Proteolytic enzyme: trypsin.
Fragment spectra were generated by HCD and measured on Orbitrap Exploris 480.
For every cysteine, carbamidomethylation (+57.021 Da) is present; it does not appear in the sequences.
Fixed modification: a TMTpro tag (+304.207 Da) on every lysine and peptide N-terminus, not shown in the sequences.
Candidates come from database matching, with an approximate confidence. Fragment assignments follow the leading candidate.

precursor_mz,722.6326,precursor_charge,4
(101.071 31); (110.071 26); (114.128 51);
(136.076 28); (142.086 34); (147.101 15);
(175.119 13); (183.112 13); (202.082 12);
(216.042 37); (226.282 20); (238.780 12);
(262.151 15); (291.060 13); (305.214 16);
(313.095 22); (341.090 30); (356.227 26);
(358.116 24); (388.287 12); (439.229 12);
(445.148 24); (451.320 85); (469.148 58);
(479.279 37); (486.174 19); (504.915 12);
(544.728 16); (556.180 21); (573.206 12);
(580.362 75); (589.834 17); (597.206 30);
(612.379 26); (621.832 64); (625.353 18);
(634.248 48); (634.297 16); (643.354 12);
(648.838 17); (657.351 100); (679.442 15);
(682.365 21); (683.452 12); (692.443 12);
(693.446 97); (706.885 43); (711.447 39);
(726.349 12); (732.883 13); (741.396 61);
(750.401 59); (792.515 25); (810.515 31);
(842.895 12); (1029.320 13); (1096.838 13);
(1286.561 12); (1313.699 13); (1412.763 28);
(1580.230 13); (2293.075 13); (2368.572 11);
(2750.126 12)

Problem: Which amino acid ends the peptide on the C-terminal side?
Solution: Lysine (K).

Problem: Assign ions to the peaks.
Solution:
* 657.351 = b10^2+
* 693.446 = y3
* 451.320 = y1
* 580.362 = y2
* 621.832 = b9^2+
* 741.396 = b12-18^2+
* 750.401 = b12^2+
* 469.148 = internal PY(ph)Q
* 706.885 = b11^2+
* 711.447 = b4
* 216.042 = imm Y(ph)
* 479.279 = b6^2+
* 101.071 = imm Q
* 810.515 = b5
* 341.090 = internal PY(ph)
* 597.206 = internal PY(ph)QQ
* 136.076 = imm Y
* 1412.763 = b11
* 110.071 = imm H
* 356.227 = b4^2+
* 612.379 = b3
* 792.515 = y4
* 313.095 = internal PY(ph)-28
* 556.180 = internal SPY(ph)Q
* 648.838 = b10-17^2+
* 305.214 = cleaved tag
* 1313.699 = b10
* 683.452 = a4

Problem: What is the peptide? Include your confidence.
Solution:
1. LGHVVM(ox)GNNAVSPY(ph)QQVIEK (90%)
2. LGHVVM(ox)GNNAVS(ph)PYQQVIEK (10%)
Same sequence; the site is what is uncertain.

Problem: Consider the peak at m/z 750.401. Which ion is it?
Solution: Assignment for m/z 750.401: b12^2+, i.e. the first 12 residues (LGHVVMGNNAVS), charge 2+.